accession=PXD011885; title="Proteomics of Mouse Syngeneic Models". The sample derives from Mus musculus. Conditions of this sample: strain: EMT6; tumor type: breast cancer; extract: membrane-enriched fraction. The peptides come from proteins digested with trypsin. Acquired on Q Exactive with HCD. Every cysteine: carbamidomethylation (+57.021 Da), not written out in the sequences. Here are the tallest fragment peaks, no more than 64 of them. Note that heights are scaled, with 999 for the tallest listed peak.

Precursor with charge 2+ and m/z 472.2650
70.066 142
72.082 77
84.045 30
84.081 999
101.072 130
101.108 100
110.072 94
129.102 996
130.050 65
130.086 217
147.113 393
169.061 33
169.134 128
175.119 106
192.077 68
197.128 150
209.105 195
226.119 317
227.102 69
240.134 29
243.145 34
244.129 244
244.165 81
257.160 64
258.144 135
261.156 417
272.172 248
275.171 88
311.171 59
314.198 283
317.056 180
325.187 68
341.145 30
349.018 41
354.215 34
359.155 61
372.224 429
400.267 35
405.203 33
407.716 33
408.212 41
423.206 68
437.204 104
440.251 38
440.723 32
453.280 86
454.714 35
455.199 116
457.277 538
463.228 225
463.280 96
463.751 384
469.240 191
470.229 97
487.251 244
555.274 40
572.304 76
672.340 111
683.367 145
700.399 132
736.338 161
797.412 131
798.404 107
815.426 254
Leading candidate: KDKDPVNK (very strong, 99%)
Mods: none | Monoisotopic mass: 942.5134 Da | Backbone bonds with an ion: 6 of 7 | Protein: Small ribosomal subunit protein eS25 (Rps25, P62852) | Location: 18-25 | Protein's organism: Mus musculus | Precursor neutral mass: 942.515 Da
Peaks accounted for: 70.07 immonium P, 72.08 immonium V, 84.08 immonium K-NH3, 101.11 a1, 129.10 y1-H2O, 130.09 y1-NH3, 147.11 y1, 169.13 int. PV-CO, 197.13 int. PV, 226.12 b2-H2O, 227.10 b2-NH3, 243.15 y2-H2O, 244.13 b2, 261.16 y2, 311.17 int. PVN, 354.22 b3-H2O, 359.16 int. DKD, 372.22 b3, 408.21 y7^2, 440.25 y4-NH3, 457.28 y4, 463.75 precursor-NH3^2, 469.24 b4-H2O, 470.23 b4-NH3, 487.25 b4, 555.27 y5-NH3, 572.30 y5, 683.37 b6, 700.40 y6, 797.41 b7, 798.40 y7-NH3, 815.43 y7